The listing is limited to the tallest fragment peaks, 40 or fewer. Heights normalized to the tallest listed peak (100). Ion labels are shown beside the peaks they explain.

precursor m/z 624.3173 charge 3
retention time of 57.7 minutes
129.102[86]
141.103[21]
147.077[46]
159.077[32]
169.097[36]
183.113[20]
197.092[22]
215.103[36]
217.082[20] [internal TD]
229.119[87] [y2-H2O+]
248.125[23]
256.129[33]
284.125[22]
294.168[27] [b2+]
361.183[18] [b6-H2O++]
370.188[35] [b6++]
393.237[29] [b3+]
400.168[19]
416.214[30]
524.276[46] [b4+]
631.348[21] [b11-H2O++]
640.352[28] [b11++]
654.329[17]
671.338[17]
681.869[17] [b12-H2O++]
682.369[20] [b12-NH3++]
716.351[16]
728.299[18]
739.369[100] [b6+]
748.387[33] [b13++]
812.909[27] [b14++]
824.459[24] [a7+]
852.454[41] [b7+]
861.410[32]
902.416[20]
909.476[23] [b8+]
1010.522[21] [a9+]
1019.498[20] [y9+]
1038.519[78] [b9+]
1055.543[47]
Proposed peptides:
* RHVMTNLGEKLTDEEV: very high
Modified residues: none; Formula: C78H131N23O28S; Monoisotopic mass: 1869.9255 Da; Share of listed intensity explained: 55%; Backbone bonds with an ion: 10 of 15; Source protein: Calmodulin isoform X1 (LOC113505800, A0A7E5WVW2); Position in protein: 111-126; Species: Trichoplusia ni; Precursor neutral mass: 1869.930 Da

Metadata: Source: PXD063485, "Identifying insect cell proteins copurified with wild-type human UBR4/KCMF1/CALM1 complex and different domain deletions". This one is from Trichoplusia ni. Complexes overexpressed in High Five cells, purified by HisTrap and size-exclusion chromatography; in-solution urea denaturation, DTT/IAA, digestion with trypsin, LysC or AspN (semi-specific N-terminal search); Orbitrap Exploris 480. Sample conditions: strain: High Five cells; material: purified recombinant human UBR4/KCMF1/CALM1 complex with copurified insect proteins; extract: HisTrap affinity and size-exclusion purification. Digestion protease: Asp-N. Fragment spectra were generated by HCD and measured on Orbitrap Exploris 480.